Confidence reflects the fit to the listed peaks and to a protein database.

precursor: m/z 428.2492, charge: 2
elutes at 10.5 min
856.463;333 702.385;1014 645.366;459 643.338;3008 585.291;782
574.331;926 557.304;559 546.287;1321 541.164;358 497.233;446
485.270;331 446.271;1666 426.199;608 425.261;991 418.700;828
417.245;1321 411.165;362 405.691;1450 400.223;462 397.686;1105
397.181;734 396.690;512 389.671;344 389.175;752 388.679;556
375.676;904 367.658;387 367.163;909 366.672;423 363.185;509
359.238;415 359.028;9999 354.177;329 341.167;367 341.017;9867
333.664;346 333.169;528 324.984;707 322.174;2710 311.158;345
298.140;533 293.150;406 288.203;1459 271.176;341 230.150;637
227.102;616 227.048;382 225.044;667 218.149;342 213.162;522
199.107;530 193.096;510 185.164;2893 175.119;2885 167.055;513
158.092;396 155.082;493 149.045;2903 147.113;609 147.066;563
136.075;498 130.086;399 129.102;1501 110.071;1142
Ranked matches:
  VLPEAQAK (99%)
Modifications: none
Chemical formula: C38H66N10O12
Calculated mass: 854.4862 Da
Intensity explained: 21%
Backbone bonds with an ion: 5 of 7
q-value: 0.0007
Species: Bos taurus
Order not fixed by the main ion series: V1-L2, A5-Q6
Peak assignments:
| m/z | ion |
|---|---|
| 129.10 | y1-H2O |
| 130.09 | y1-NH3 |
| 147.11 | y1 |
| 185.16 | a2 |
| 213.16 | b2 |
| 218.15 | y2 |
| 322.17 | y6++ |
| 400.22 | y4-NH3 |
| 417.25 | y4 |
| 546.29 | y5 |
| 643.34 | y6 |
Probably mixed in: TKTPGPGAQSALR, charge 3, m/z 428.57; its peaks: y1 175.12, b2 230.15, y2 288.20, y3 359.24, y4 446.27, b5 485.27, y5 574.33, y6 645.37, y7 702.39, y9 856.46

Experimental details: The sample derives from Bos taurus. The sample: strain: Holstein; material: rumen epithelium. Protease: trypsin. Setup: Q Exactive HF, HCD.